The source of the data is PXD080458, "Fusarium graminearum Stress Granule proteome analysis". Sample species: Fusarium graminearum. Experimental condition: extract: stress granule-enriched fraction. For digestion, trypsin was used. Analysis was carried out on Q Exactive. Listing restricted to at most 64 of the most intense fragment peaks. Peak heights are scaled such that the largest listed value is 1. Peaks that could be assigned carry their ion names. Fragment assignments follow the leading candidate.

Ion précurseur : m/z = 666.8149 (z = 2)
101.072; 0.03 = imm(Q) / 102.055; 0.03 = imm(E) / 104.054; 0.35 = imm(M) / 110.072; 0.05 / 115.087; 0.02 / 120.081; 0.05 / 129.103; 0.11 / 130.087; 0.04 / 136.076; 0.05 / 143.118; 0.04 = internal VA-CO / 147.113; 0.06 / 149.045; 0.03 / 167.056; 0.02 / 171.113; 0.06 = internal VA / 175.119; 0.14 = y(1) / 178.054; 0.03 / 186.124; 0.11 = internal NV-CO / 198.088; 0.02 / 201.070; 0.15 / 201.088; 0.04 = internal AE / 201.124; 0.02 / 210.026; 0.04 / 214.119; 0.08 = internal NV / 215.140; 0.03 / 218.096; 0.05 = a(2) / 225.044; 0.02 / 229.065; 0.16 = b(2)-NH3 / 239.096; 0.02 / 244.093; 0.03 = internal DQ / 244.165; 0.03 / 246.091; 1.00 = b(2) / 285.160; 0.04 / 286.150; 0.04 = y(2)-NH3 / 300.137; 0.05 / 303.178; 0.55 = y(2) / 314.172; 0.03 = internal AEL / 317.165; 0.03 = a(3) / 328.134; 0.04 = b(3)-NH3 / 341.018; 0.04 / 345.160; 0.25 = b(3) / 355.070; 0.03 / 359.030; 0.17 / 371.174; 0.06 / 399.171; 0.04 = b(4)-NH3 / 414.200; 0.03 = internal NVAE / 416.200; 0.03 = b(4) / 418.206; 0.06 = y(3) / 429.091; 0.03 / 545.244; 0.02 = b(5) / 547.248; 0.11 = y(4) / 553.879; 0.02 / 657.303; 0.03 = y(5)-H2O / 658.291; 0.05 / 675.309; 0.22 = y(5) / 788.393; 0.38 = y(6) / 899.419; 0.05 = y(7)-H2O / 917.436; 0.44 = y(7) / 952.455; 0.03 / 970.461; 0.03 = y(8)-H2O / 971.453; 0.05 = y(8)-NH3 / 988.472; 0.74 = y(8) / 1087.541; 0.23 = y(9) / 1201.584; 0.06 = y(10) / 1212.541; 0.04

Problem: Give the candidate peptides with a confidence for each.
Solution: MNVAELQEDQR [99%]

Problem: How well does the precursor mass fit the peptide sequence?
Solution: Theoretical m/z 666.8143; mass error +1.0 ppm.

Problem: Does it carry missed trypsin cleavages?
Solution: None present.

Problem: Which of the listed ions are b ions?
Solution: b2, b3, b4 and b5.